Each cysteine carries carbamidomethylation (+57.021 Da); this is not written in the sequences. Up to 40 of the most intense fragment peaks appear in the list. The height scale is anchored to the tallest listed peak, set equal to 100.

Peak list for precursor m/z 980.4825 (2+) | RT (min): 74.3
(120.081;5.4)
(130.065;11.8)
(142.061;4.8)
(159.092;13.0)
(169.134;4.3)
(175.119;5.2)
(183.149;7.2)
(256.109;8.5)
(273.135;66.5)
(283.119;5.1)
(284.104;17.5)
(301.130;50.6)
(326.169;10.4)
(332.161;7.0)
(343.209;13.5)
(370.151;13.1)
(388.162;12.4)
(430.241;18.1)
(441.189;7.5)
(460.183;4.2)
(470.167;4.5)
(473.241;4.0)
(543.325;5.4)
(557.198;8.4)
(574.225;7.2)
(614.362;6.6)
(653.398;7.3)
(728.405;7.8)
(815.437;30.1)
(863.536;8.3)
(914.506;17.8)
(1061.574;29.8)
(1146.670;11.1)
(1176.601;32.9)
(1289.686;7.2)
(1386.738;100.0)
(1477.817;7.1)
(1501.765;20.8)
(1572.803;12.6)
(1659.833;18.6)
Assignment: NWSADPIDFVSNALSPAR (0.99)
Mods: none; Chemical formula: C87H130N24O28; Theoretical neutral mass: 1958.9486 Da; Precursor mass error: +0.9 ppm; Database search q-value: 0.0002; Protein match: Transcription termination/antitermination protein NusA (nusA, A0A857DFZ6); Protein positions: 274-291; Measured neutral mass: 1958.950 Da; Specificity: one end was not made by the enzyme; Residues whose order the peaks leave open: N1-W2, P16-A17
Ions assigned:
ion	m/z
immonium F	120.081
immonium W	159.092
y1	175.119
a2	273.135
b2-18	283.119
b2-17	284.104
b2	301.130
internal DPI	326.169
y3	343.209
b3-18	370.151
b3	388.162
y4	430.241
b4-18	441.189
internal WSAD	460.183
internal PIDF	473.241
y5	543.325
b5-17	557.198
b5	574.225
y6	614.362
y7	728.405
y8	815.437
y9	914.506
y10	1061.574
y11	1176.601
y12	1289.686
y13	1386.738
y14	1501.765
y15	1572.803
y16	1659.833

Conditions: The sample was obtained from Dehalobacter restrictus. The peptides result from digestion with trypsin. How were the spectra acquired? On Orbitrap Exploris 480, using HCD.